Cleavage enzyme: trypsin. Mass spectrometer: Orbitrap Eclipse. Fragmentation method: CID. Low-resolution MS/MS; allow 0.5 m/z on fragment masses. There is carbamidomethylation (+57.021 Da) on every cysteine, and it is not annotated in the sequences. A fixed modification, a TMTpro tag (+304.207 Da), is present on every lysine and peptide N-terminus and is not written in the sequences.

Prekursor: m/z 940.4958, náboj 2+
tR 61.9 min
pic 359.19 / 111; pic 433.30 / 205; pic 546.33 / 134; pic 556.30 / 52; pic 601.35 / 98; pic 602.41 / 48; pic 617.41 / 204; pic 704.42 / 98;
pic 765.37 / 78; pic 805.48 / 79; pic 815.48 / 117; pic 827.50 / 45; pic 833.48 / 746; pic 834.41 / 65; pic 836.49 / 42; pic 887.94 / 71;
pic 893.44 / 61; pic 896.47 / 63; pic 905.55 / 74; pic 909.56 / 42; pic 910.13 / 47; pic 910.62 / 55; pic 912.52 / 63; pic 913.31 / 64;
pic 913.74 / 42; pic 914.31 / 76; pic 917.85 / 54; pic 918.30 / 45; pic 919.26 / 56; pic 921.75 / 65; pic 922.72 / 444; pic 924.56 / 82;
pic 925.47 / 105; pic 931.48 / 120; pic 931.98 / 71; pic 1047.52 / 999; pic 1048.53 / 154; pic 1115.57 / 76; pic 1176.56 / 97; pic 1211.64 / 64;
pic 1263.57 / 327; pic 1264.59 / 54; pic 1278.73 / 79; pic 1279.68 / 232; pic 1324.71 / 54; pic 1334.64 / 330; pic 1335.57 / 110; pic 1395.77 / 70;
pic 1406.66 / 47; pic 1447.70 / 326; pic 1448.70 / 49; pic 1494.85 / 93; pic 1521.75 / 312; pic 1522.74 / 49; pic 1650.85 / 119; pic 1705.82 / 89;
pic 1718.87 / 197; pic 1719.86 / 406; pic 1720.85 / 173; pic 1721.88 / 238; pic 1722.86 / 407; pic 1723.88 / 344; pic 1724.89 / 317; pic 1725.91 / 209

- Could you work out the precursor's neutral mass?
  1878.977 Da = 2 × (m/z − 1.00728).

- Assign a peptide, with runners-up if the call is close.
  #1 QLASEPGGAGYADALR (confidence 0.98)

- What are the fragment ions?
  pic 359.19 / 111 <y3>; pic 433.30 / 205 <b1>; pic 546.33 / 134 <b2>; pic 556.30 / 52 <?>; pic 601.35 / 98 <?>; pic 602.41 / 48 <?>; pic 617.41 / 204 <b3>; pic 704.42 / 98 <b4>;
pic 765.37 / 78 <y7>; pic 805.48 / 79 <a5>; pic 815.48 / 117 <b5-H2O>; pic 827.50 / 45 <?>; pic 833.48 / 746 <b5>; pic 834.41 / 65 <b5 13C>; pic 836.49 / 42 <y8>; pic 887.94 / 71 <?>;
pic 893.44 / 61 <y9>; pic 896.47 / 63 <?>; pic 905.55 / 74 <?>; pic 909.56 / 42 <?>; pic 910.13 / 47 <?>; pic 910.62 / 55 <?>; pic 912.52 / 63 <b6-H2O>; pic 913.31 / 64 <?>;
pic 913.74 / 42 <?>; pic 914.31 / 76 <?>; pic 917.85 / 54 <?>; pic 918.30 / 45 <?>; pic 919.26 / 56 <?>; pic 921.75 / 65 <?>; pic 922.72 / 444 <?>; pic 924.56 / 82 <?>;
pic 925.47 / 105 <?>; pic 931.48 / 120 <precursor-H2O++>; pic 931.98 / 71 <?>; pic 1047.52 / 999 <y11>; pic 1048.53 / 154 <y11 13C>; pic 1115.57 / 76 <b9>; pic 1176.56 / 97 <y12>; pic 1211.64 / 64 <?>;
pic 1263.57 / 327 <y13>; pic 1264.59 / 54 <y13 13C>; pic 1278.73 / 79 <?>; pic 1279.68 / 232 <?>; pic 1324.71 / 54 <?>; pic 1334.64 / 330 <y14>; pic 1335.57 / 110 <y14 13C>; pic 1395.77 / 70 <?>;
pic 1406.66 / 47 <b12>; pic 1447.70 / 326 <y15>; pic 1448.70 / 49 <y15 13C>; pic 1494.85 / 93 <?>; pic 1521.75 / 312 <b13>; pic 1522.74 / 49 <b13 13C>; pic 1650.85 / 119 <?>; pic 1705.82 / 89 <b15>;
pic 1718.87 / 197 <?>; pic 1719.86 / 406 <?>; pic 1720.85 / 173 <?>; pic 1721.88 / 238 <?>; pic 1722.86 / 407 <?>; pic 1723.88 / 344 <?>; pic 1724.89 / 317 <?>; pic 1725.91 / 209 <?>